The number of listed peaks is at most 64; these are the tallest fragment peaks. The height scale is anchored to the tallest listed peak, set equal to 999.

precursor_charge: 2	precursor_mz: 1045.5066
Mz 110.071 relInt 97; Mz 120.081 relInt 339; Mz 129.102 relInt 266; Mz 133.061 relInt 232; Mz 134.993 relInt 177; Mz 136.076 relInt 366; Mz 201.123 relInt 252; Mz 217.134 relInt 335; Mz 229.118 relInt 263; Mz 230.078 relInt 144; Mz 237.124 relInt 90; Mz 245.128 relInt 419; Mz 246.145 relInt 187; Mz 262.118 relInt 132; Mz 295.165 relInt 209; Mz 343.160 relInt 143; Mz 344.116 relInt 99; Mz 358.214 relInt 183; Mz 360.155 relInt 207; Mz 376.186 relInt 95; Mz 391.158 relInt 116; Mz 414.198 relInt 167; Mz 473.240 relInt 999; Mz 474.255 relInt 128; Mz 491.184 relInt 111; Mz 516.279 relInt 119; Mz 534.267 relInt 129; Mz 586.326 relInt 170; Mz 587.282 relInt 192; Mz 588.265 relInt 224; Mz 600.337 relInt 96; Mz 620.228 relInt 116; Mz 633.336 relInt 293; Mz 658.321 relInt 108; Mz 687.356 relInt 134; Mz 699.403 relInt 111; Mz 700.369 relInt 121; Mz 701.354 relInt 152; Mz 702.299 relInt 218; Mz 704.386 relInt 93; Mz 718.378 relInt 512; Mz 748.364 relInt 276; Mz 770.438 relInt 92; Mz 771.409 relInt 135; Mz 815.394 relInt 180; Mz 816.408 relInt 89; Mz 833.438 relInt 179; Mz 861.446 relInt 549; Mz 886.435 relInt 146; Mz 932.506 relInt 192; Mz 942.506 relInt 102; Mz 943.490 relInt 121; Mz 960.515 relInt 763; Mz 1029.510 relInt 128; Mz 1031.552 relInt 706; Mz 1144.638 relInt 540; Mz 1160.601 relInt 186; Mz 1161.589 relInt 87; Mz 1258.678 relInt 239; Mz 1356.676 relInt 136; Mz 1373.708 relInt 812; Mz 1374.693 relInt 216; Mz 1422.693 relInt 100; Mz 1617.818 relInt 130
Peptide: DNNFEVKSLIFDQSGTYL (90%)
Modified residues: none
Calculated mass: 2089.0004 Da
Precursor mass error: -0.8 ppm
Share of listed intensity explained: 12%
Bond coverage: 7 of 17
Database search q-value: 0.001
Organism: Homo sapiens
Observed mass: 2088.999 Da
Peaks accounted for: {"y2": 295.165, "b2": 230.078, "b3": 344.116, "b4": 491.184, "b5": 620.228, "b10": 1160.601, "b12": 1422.693, "b9-H2O": 1029.510, "F immonium": 120.081, "Y immonium": 136.076}
Probable second peptide in the scan: FNSGKVDIVAINDPFIDLN (2+), giving y1 133.061, y2 246.145, b2 262.118, y4 474.255, b5 534.267, b6 633.336, y6 718.378, b7 748.364, b8 861.446, b9 960.515, b10 1031.552, b11 1144.638, b12 1258.678, b13 1373.708, b15 1617.818

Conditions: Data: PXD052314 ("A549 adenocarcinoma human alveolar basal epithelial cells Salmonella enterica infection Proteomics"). Species in the dataset: Escherichia coli and Homo sapiens. Sample conditions: strain: A549; material: cells. Proteolytic digestion was not part of the sample preparation. The mass spectrometer used was Orbitrap Exploris 480, with HCD as the fragmentation method.